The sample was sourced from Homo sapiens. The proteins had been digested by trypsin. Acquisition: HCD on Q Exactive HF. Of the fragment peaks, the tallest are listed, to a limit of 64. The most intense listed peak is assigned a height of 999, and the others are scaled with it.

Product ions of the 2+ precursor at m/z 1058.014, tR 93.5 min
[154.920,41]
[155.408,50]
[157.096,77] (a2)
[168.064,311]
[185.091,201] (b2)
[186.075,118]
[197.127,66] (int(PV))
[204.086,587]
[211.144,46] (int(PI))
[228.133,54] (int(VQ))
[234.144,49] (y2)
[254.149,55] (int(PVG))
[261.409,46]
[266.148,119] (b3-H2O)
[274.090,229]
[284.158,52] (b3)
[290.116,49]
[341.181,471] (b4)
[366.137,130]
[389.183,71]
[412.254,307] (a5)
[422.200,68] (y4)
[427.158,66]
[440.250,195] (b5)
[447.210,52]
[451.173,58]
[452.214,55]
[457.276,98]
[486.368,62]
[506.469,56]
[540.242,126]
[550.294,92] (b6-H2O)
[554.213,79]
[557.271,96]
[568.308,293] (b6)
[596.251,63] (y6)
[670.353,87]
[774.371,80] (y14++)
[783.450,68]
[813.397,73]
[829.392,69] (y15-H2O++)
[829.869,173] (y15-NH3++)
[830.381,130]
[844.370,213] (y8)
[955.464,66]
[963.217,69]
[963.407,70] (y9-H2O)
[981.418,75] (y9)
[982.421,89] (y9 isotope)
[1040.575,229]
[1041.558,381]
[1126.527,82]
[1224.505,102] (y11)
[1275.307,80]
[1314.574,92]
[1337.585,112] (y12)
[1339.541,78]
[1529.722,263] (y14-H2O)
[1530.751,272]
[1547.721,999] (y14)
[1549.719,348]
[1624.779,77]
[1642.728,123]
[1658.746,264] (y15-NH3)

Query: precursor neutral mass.
A neutral mass of 2114.013 Da follows from (m/z − 1.00728) × 2.

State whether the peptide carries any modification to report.
Modifications to report: none.

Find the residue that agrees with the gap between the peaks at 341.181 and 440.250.
Peak-to-peak difference 99.069; matches valine (V), residue mass 99.068.

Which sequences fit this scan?
- SPVGVQPILNEHTFCAGMSK - probable

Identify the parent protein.
Haptoglobin (HP, P00738), residues 326 to 345.